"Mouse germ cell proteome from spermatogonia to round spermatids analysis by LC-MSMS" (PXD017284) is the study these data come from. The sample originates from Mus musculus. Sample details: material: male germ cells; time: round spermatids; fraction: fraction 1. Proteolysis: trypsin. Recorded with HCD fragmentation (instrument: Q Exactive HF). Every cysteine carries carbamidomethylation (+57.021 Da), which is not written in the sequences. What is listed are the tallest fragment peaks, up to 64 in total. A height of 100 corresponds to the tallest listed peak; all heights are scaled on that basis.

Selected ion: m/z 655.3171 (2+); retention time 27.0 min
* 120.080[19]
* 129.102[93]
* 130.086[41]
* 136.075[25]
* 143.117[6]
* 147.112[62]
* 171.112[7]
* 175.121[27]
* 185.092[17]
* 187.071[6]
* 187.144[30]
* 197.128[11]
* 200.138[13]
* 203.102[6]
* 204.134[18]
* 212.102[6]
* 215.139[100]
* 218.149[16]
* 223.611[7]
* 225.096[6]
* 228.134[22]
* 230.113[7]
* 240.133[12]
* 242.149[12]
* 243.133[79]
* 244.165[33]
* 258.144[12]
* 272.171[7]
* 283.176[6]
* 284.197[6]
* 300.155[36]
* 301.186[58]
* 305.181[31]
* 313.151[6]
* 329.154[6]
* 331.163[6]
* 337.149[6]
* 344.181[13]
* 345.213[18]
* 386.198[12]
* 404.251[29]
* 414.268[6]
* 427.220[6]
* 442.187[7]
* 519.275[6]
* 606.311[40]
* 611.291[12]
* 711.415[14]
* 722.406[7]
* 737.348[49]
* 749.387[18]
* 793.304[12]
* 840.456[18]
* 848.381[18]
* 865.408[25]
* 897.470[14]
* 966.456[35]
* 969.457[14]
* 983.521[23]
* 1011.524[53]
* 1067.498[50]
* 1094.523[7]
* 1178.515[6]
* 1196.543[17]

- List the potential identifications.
  IETTQMSDVSAK, probability 0.99

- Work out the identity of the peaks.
  147.112 = y_1; 218.149 = y_2; 305.181 = y_3; 404.251 = y_4; 519.275 = y_5; 606.311 = y_6; 737.348 = y_7; 865.408 = y_8; 966.456 = y_9; 1067.498 = y_10; 1196.543 = y_11; 243.133 = b_2; 344.181 = b_3; 129.102 = y_1-H2O; 130.086 = y_1-NH3; 200.138 = y_2-H2O; 848.381 = y_8-NH3; 427.220 = b_4-H2O; 215.139 = a_2; 185.092 = internal TT-H2O; 203.102 = internal TT; 212.102 = internal TQ-H2O; 230.113 = internal TQ; 240.133 = internal VSA-H2O; 258.144 = internal VSA; 313.151 = internal TTQ-H2O; 331.163 = internal TTQ

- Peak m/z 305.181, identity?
  Peak at m/z 305.181, assigned y_3: the last 3 residues (SAK), charge 1+.